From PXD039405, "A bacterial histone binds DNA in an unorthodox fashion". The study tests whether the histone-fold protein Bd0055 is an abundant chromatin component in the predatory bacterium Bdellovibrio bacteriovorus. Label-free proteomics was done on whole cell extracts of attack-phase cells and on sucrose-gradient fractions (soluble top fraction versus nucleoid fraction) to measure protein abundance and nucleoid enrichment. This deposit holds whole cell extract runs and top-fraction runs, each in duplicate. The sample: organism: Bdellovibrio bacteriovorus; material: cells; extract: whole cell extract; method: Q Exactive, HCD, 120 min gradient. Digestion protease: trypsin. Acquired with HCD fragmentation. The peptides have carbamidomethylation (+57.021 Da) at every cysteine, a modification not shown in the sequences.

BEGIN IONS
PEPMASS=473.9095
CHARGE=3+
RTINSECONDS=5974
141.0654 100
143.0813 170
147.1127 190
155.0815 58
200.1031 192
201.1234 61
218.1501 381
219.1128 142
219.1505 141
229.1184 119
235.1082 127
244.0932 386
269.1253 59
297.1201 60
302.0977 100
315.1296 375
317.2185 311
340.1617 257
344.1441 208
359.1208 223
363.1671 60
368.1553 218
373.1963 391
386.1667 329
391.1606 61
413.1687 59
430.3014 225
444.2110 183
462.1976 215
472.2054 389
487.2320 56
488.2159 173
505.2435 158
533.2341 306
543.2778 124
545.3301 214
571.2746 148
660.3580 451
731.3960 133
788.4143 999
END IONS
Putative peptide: AAGADFVGADDLVAK (0.98)
Formula: C62H98N16O22 | Error: +1.8 ppm | Bonds covered: 12 of 14 | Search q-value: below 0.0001 | Source protein: Large ribosomal subunit protein uL1 (rplA, Q6MJ04) | Protein positions: 87-101 | Protein's organism: Bdellovibrio bacteriovorus | Precursor neutral mass: 1418.707 Da | Order not fixed by the main ion series: A4-D5
Fragment matches: 147.1127: y1, 218.1501: y2, 317.2185: y3, 430.3014: y4, 545.3301: y5, 660.3580: y6, 731.3960: y7, 788.4143: y8, 143.0813: b2, 200.1031: b3, 386.1667: b5, 533.2341: b6, 201.1234: y2-NH3, 368.1553: b5-H2O, 505.2435: a6, 229.1184: DL internal, 244.0932: GAD internal, 302.0977: ADD internal, 315.1296: AGAD internal, 344.1441: DDL internal, 359.1208: GADD internal, 391.1606: GADF internal